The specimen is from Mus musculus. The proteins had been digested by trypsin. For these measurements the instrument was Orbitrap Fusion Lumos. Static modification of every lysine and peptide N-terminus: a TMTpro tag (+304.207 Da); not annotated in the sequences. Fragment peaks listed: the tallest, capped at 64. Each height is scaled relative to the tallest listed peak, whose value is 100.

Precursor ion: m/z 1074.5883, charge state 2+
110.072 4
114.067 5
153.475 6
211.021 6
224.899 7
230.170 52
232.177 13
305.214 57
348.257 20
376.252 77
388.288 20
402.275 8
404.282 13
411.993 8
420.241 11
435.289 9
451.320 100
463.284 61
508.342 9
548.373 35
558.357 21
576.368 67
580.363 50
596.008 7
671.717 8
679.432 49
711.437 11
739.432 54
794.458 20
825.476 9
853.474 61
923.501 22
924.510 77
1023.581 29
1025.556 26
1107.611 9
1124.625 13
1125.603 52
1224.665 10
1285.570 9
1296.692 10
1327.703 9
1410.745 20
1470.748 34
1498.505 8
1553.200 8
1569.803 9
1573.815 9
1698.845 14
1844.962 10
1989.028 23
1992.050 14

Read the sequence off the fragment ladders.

The precursor, m/z 1074.5883 with charge state 2+, has neutral mass 2147.162 Da.

y ladder from the C-terminus, baseline water + proton = 19.018:
y1 451.320: +432.302 = K(+304.21)
y2 580.363: +129.043 = E
y3 679.432: +99.069 = V
y4 794.458: +115.026 = D
y5 923.501: +129.043 = E
y7 1125.603: +202.102 = perhaps T + T
y8 1224.665: +99.062 = V
Going from the last y ion to the whole peptide (MH+): 923.50 = a gap (residues unknown)

b-ion series, N-terminus onward, starting at 1.007 (a proton):
b1 376.252: +375.245 = A with the terminal +304.21
b2 463.284: +87.032 = S
b3 576.368: +113.084 = L/I
b4 739.432: +163.064 = Y
b5 853.474: +114.042 = N
b6 924.510: +71.036 = A
b7 1023.581: +99.071 = V
b8 1124.625: +101.044 = T

Given the precursor mass, the b ion at 1124.625 and the y ion at 923.501 break bonds that are 101.05 apart: T

The spectrum is assigned to ASLYNAVTTEDVEK, calculated mass 2147.161 Da. The ladders do not distinguish L from I.

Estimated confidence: confident, 99%
Peak annotations: 451.32 y1, 580.36 y2, 679.43 y3, 794.46 y4, 923.50 y5, 1125.60 y7, 1224.67 y8, 376.25 b1, 463.28 b2, 576.37 b3, 739.43 b4, 853.47 b5, 924.51 b6, 1023.58 b7, 1124.63 b8, 558.36 b3-H2O, 1107.61 b8-NH3, 348.26 a1, 435.29 a2, 548.37 a3, 711.44 a4, 825.48 a5, 305.21 intact tag